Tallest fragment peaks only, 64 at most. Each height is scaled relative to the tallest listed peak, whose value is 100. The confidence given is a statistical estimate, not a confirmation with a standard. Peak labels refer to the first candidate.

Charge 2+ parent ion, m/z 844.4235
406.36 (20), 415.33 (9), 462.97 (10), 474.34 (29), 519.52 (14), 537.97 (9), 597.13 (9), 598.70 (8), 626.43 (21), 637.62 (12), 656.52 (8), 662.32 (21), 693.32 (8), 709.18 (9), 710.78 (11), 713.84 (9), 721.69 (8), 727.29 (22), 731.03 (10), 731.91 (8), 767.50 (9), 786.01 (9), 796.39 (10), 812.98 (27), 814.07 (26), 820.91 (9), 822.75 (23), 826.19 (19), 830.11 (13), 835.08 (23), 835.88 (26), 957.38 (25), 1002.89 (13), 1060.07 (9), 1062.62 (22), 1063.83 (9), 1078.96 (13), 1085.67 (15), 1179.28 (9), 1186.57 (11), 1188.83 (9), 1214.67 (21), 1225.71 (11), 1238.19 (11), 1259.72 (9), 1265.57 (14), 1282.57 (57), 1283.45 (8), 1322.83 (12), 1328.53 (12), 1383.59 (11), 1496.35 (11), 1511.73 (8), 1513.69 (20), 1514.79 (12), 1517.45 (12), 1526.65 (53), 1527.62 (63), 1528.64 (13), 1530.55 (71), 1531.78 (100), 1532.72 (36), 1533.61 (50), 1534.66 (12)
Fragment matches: [(406.36, "b1"), (474.34, "y4"), (626.43, "b3"), (1062.62, "y9"), (1085.67, "b7"), (1214.67, "b8"), (1225.71, "y10"), (1282.57, "y11"), (1283.45, "y11 isotope"), (1513.69, "b11"), (1514.79, "b11 isotope")]
Peptide: (+304.21)-TGYTMVQENGQR
Conf.: 0.99
Close rivals: none found
Modified residues: a TMTpro tag on the N-terminus
Formula: C64[13C]7H115N19[15N]2O24S
Monoisotopic mass: 1686.8320 Da
Share of listed intensity explained: 19%
Bonds covered: 6 of 11
Protein match: RNA-binding protein 47 (Rbm47, Q91WT8)
Position in protein: 42-53
Protein's organism: Mus musculus
Neutral mass: 1686.832 Da

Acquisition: Sampled organism(s): Mus musculus. Experimental condition: material: liver; mixed channels: liver from 8 mouse strains (129S1/SvImJ, A/J, C57BL/6J, CAST/EiJ, NOD/ShiLtJ, NZO/HlLtJ, PWK/PhJ, WSB/EiJ). Peptides were produced with trypsin as the protease. The peptide ions were fragmented by CID; the mass spectrometer was Orbitrap Eclipse. Fragment m/z values are accurate only to about 0.5.